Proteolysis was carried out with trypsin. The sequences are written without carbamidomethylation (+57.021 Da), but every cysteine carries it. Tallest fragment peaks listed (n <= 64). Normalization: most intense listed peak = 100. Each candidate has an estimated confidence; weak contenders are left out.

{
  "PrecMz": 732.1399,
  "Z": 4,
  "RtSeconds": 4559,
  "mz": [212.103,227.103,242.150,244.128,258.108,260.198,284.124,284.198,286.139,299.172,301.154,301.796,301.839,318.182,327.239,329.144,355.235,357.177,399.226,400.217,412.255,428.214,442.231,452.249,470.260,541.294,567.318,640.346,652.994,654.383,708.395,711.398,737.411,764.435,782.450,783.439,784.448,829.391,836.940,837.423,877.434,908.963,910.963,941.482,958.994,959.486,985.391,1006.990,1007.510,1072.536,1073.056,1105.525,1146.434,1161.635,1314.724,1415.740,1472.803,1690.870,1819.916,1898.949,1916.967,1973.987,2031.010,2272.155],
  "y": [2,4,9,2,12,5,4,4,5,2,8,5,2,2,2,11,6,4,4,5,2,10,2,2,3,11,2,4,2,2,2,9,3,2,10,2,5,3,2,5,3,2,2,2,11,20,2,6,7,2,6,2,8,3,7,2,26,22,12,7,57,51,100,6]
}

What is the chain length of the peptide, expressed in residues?
Its length is 29 residues.

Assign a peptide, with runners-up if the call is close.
{"AADAVLLGAIGGPEW[Dioxidation]GTSSTVRPEQGLLK": "probable, 90%"}

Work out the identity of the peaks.
m/z 2031.010: y19
m/z 1916.967: y17
m/z 1973.987: y18
m/z 1472.803: y14
m/z 1690.870: y15
m/z 1819.916: y16
m/z 258.108: b3
m/z 329.144: b4
m/z 958.994: y17++
m/z 541.294: b6
m/z 428.214: b5
m/z 782.450: b9
m/z 242.150: internal-LGA
m/z 711.398: b8
m/z 1314.724: y12
m/z 1007.510: y19-NH3++
m/z 1898.949: y17-H2O
m/z 1006.990: y19-H2O++
m/z 355.235: internal-LLGA
m/z 2272.155: y22
m/z 837.423: y15-NH3++
m/z 286.139: internal-DAV
m/z 784.448: y7
m/z 260.198: y2
m/z 400.217: a5
m/z 227.103: internal-PE
m/z 284.198: internal-AVL
m/z 399.226: internal-DAVL
m/z 357.177: internal-ADAV
m/z 284.124: internal-GPE
m/z 1072.536: y20++
m/z 654.383: b7
m/z 708.395: y13++
m/z 212.103: internal-GGP
m/z 764.435: b9-H2O
m/z 412.255: internal-QGLL
m/z 299.172: internal-QGL
m/z 836.940: y15-H2O++

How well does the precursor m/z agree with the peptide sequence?
theoretical_mz=732.1384; error=+2.1 ppm.

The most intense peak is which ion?
Assignment for m/z 2031.010: y19, i.e. the last 19 residues (GGPEWGTSSTVRPEQGLLK), charge 1+.

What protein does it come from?
3-isopropylmalate dehydrogenase (LEU1, Q6TWC4), residues 68 to 96.

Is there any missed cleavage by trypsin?
No, none.